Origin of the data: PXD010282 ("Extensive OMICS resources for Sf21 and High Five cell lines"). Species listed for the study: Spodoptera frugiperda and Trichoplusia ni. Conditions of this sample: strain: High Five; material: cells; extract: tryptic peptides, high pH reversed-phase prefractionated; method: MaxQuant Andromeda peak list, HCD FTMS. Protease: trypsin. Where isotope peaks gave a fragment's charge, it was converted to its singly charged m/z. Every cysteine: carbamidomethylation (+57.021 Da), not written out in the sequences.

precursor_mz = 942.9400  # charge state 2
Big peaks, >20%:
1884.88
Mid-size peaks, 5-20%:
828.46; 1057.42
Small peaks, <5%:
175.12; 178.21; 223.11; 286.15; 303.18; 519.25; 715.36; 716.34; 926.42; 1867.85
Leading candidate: SYSGREFDDLPVSEQR
Probability: 90%
Chemical formula: C80H121N23O30 | Calculated monoisotopic mass: 1883.8650 Da | Share of listed intensity explained: 26% | Cleavages seen: 5 of 15 | Source protein: Calcium-transporting ATPase (LOC113491725, A0A7E5V8N1) | Taxon: Trichoplusia ni | Neutral mass: 1883.865 Da | Order not fixed by the main ion series: S1-D9, P11-V12, S13-E14
What each peak is: {"b_9": 1057.42, "y_7": 828.46, "y_2": 303.18, "y_6": 715.36, "y_1": 175.12, "a_2": 223.11, "y_4": 519.25, "y_2-17": 286.15}